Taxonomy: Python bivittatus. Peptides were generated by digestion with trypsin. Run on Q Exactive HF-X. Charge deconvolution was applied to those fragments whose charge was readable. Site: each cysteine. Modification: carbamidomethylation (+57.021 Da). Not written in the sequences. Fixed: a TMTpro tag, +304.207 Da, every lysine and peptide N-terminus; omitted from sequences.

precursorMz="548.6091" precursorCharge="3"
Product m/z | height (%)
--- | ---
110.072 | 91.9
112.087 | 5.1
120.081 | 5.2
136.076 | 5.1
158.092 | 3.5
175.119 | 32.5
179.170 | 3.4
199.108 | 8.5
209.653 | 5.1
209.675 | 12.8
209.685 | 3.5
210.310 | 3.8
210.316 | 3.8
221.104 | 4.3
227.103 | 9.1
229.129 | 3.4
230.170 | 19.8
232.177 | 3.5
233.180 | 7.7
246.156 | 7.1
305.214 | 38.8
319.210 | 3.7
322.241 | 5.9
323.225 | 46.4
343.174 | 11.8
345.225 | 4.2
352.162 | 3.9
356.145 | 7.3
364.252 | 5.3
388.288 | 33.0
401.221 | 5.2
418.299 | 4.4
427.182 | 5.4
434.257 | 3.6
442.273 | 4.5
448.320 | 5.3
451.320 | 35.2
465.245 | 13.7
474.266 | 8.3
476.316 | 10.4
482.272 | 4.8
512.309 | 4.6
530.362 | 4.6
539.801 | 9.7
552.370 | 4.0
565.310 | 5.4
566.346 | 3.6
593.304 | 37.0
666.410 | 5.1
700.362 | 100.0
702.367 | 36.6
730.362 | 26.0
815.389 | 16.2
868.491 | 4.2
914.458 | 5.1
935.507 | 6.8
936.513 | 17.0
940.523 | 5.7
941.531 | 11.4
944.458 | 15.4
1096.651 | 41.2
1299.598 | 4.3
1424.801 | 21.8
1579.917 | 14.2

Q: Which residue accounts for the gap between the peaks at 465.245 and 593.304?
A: Spacing 128.059 -> glutamine (Q), residue mass 128.059.

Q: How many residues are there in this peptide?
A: Number of residues: 11.

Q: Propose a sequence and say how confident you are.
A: CQHVDPEEAVR, probability 90%; else CQHVDPEEVAR, probability 5%

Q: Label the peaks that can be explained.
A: 110.072 H immonium, 112.087 R-NH3 immonium, 158.092 y1-NH3, 175.119 y1, 199.108 PE-CO internal, 227.103 PE internal, 305.214 cleaved tag, 345.225 y3, 352.162 HVD internal, 356.145 PEE internal, 427.182 PEEA internal, 465.245 b1, 474.266 y4, 565.310 a2, 593.304 b2, 700.362 y6, 702.367 a3, 730.362 b3, 815.389 y7, 914.458 y8, 944.458 b5, 1299.598 b8